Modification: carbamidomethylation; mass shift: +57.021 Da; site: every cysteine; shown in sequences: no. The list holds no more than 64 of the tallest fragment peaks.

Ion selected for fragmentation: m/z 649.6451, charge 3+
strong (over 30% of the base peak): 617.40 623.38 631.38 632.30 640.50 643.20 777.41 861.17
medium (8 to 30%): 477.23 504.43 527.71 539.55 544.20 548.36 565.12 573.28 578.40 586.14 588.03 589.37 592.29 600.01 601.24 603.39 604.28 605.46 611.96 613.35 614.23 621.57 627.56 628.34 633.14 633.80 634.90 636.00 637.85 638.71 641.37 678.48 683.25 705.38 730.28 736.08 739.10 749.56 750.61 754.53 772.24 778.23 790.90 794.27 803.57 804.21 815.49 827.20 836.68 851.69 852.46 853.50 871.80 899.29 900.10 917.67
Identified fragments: 477.23 is y4; 592.29 is y5 +D; 705.38 is y6 +L; 754.53 is y12^2+; 861.17 is y14^2+ +GR; 917.67 is y15^2+ +I; 548.36 is b9^2+; 678.48 is b11^2+ +M[Oxidation]L; 736.08 is b12^2+ +D
ID: LIGRPWNEEM[Oxidation]LDAACR 0.90
Theoretical neutral mass: 1945.9139 Da | Neutral mass: 1945.913 Da | Order not shown by the fragments: G3-R4, P5-E9, A13-R16

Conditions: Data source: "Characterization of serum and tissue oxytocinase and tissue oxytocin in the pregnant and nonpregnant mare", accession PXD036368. The material is from Equus caballus. The proteins were cleaved with trypsin. Mass spectrometer used: Orbitrap Fusion. Low-resolution MS/MS; allow 0.5 m/z on fragment masses.